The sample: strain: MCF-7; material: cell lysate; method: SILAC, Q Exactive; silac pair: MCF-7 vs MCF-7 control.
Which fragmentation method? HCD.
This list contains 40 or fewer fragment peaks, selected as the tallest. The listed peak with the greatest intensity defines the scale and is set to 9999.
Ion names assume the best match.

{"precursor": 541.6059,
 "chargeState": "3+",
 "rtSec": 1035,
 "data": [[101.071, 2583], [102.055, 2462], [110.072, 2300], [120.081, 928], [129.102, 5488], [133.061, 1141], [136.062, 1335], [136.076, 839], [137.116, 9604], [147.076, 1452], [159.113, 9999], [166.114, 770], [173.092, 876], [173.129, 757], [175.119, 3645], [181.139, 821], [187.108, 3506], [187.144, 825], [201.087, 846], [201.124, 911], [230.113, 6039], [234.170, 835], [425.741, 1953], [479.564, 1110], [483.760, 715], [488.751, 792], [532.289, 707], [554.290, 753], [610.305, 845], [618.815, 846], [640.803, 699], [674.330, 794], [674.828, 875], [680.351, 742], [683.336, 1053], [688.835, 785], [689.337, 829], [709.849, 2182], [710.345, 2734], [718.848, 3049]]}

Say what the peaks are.
y1 +R (175.119), y2++ +R (166.114), y6++ (425.741), y9++ +AAD (554.290), y10++ +E (618.815), y11++ +E (683.336), y12++ +A (718.848), b2 +SV (187.108), y10-NH3++ (610.305), y11-H2O++ (674.330), y11-NH3++ (674.828), y12-H2O++ (709.849), y12-NH3++ (710.345), a2 (159.113), int AE-CO (173.092), int AE (201.087), Imm-E (102.055), Imm-H (110.072)

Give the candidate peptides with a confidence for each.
{"SVAEEAADRHPERR": 0.99}

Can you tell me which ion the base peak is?
It is a2 at m/z 159.113: the first 2 residues (SV), charge 1+, minus CO.

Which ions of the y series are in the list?
y1, y2, y6, y9, y10, y11 and y12.

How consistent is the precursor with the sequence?
The theoretical value, m/z 541.6046, yields a relative error of +2.3 ppm.